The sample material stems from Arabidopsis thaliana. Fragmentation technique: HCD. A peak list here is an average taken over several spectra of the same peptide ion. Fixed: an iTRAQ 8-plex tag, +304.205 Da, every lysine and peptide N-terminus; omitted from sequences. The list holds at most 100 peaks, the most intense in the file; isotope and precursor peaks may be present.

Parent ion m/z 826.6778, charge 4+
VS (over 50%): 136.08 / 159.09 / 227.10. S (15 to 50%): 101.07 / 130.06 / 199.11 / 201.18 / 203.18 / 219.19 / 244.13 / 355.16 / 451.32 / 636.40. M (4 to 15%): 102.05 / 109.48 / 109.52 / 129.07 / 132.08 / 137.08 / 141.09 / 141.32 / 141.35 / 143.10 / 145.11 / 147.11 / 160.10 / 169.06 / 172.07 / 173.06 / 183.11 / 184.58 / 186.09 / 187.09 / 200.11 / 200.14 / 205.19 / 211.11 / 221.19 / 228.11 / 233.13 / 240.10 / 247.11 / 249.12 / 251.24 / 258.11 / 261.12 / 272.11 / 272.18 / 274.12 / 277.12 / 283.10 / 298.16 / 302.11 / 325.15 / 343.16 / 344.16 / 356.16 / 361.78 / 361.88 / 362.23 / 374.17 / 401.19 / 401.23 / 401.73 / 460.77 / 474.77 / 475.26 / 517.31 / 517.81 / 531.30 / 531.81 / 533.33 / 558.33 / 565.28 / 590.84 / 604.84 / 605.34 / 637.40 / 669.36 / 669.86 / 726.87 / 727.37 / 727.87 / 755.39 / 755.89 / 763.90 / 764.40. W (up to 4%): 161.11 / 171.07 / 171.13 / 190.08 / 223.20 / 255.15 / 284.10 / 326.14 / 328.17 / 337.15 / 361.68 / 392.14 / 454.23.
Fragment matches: 159.09 (W immonium), 136.08 (Y immonium), 355.16 (internal PEQ), 101.07 (Q immonium), 451.32 (y1), 636.40 (y3), 474.77 (b6++), 726.87 (b10++), 604.84 (b8++), 727.37 (b10++ iso1), 401.23 (b5++), 531.30 (b7++), 669.36 (b9++), 160.10 (W immonium iso1), 755.39 (b11++), 374.17 (internal PEF), 401.19 (internal VDW), 531.81 (b7++ iso1), 137.08 (Y immonium iso1), 475.26 (b6++ iso1), 669.86 (b9++ iso1), 343.16 (internal QVD), 727.87 (b10++ iso2), 605.34 (b8++ iso1), 558.33 (b3-NH3), 637.40 (y3 iso1), 356.16 (internal PEF-H2O), 401.73 (b5++ iso1), 102.05 (E immonium), 362.23 (b1), 755.89 (b11++ iso1), 454.23 (internal PEQV), 337.15 (internal PEQ-H2O), 392.14 (internal FED)
Sequence: GGRPEFIFEDGQYPEQVDWIGQK
How sure: 99%
Elemental formula: C137[13C]14H223N37[15N]2O44
Calculated mass: 3302.6822 Da
Intensity explained: 45%
Backbone bonds with an ion: 10 of 22
Residues whose order the peaks leave open: G2-E5, Q12-I20, G21-Q22